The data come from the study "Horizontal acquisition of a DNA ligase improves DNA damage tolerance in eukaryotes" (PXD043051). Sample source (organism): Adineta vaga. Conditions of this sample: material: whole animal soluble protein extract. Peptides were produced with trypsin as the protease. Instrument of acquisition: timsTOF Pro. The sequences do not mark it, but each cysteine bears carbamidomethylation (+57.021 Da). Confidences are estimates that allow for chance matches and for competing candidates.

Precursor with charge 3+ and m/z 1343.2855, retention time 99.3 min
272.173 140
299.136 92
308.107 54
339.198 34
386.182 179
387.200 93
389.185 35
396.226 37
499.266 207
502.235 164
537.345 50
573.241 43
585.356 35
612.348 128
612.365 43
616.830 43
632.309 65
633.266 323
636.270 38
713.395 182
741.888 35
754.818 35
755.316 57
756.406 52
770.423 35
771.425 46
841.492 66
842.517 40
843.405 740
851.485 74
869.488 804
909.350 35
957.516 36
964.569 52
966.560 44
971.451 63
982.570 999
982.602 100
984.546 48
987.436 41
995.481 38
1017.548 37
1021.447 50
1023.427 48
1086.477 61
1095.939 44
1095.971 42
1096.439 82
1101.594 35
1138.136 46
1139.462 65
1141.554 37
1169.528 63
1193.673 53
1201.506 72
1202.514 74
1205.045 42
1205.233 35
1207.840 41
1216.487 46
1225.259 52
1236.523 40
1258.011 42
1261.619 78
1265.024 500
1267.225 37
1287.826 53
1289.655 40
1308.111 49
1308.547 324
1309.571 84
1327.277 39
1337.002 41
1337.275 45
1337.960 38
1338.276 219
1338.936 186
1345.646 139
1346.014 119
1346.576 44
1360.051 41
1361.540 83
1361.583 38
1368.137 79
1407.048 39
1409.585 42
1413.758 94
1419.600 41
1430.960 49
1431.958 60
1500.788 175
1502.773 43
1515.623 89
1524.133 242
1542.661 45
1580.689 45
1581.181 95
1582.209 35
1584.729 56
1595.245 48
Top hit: [-17.0265]-QSWLLTGVLPNGYSPPGSFCFDLFCDDQPIMDDPR
Assignment confidence: fairly high, 90%
Modified residues: cyclisation to pyroglutamate on the N-terminus | Elemental formula: C181H259N43O56S3 | Monoisotopic mass: 4026.7903 Da | Error: +11.0 ppm | Matched intensity: 35% | Precursor neutral mass: 4026.835 Da
Fragment assignments: y2 272.173, y3 387.200, y4 502.235, y5 633.266, y7 843.405, y8 971.451, y9 1086.477, y10 1201.506, y11 1361.540, y12^2 754.818, y17^2 1095.939, y18^2 1139.462, y20^2 1216.487, y21^2 1265.024, y22^2 1308.547, y26^2 1524.133, y27^2 1580.689, y24-H2O^2 1409.585, y26-NH3^2 1515.623, precursor-H2O^3 1337.275, y12^2+i 755.316, y17^2+i 1096.439, y10+i 1202.514, y27^2+i 1581.181